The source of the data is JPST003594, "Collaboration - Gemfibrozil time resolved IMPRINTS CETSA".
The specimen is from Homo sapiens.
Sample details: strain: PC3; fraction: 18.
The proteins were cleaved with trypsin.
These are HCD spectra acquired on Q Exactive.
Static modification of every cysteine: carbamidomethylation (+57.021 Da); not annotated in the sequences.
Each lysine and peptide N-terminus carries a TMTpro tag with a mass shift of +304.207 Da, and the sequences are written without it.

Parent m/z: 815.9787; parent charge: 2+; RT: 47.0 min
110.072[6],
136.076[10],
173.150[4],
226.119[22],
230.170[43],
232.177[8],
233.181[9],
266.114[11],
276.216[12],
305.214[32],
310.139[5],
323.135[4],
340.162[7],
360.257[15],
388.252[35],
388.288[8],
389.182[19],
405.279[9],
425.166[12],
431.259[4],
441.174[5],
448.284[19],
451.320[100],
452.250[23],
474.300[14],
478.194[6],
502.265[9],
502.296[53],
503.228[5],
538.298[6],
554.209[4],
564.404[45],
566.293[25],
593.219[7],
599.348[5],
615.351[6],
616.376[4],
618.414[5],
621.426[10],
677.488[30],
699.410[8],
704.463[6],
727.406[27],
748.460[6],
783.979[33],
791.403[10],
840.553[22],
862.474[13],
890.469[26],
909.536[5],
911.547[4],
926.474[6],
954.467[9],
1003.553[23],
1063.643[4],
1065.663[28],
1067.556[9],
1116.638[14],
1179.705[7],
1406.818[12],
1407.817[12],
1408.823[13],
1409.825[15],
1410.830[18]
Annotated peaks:
- 451.320: y1 +K
- 564.404: y2 +I
- 677.488: y3 +L
- 840.553: y4 +Y
- 1065.663: y6 +PQ
- 1179.705: y7 +N
- 452.250: b1 +M[Oxidation]
- 566.293: b2 +N
- 791.403: b4 +PQ
- 954.467: b5 +Y
- 1067.556: b6 +L
- 502.296: b2-CH4SO
- 599.348: b3-CH4SO
- 727.406: b4-CH4SO
- 890.469: b5-CH4SO
- 1003.553: b6-CH4SO
- 1116.638: b7-CH4SO
- 538.298: a2
- 926.474: a5
- 783.979: parent-CH4SO++
- 340.162: internal NPQ
- 389.182: internal PQY
- 502.265: internal PQYL
- 503.228: internal NPQY
- 615.351: internal PQYLI
- 136.076: Imm-Y
- 305.214: whole tag
Proposed peptides:
#1 M[Oxidation]NPQYLIK, probability 0.99
Calculated monoisotopic mass: 1629.9409 Da | Precursor error: +1.2 ppm | Intensity explained: 59% | Bonds covered: 6 of 7 | Protein: Calpain-2 catalytic subunit (CAPN2, P17655) | Protein positions: 383-390 | Protein's organism: Homo sapiens | Neutral mass: 1629.943 Da